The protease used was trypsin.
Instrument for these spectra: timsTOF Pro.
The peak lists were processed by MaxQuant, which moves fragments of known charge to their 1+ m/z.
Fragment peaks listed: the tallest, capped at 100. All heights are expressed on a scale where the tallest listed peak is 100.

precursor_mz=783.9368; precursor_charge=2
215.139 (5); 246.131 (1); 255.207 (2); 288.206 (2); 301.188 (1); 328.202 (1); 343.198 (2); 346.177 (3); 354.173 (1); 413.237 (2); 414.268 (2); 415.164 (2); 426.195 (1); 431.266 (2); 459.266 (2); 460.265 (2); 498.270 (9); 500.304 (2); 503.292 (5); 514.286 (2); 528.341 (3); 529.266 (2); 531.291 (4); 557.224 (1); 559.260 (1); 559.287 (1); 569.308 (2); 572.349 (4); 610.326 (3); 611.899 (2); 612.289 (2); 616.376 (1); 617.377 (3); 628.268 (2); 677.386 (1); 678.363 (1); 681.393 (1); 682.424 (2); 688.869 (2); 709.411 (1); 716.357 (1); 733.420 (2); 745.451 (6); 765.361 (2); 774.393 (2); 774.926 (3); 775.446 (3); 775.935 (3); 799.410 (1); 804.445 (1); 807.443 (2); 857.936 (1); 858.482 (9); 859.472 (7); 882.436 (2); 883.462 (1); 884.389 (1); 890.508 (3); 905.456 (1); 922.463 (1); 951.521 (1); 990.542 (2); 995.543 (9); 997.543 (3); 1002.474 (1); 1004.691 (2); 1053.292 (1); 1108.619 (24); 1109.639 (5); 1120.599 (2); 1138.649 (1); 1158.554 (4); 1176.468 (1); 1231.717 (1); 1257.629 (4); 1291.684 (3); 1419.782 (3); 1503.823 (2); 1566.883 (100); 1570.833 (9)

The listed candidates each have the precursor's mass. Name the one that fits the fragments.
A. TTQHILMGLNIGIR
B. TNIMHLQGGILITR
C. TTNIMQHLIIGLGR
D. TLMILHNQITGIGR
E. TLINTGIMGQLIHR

Answer: D
The b and y ion matches total 6 for A, 1 for B, 1 for C, 13 for D and 2 for E.

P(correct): 0.90
Explained peaks:
503.292: y5
616.376: y6 +I
858.482: y8 +NQ
995.543: y9 +H
498.270: y9++
1108.619: y10 +L
733.420: y13++ +LMI
215.139: b2 +TL
346.177: b3 +M
459.266: b4 +I
572.349: b5 +L
709.411: b6 +H
951.521: b8 +NQ
328.202: y3-NH3
431.266: a4
774.926: precursor-H2O++
1566.883: precursor
343.198: internal-QIT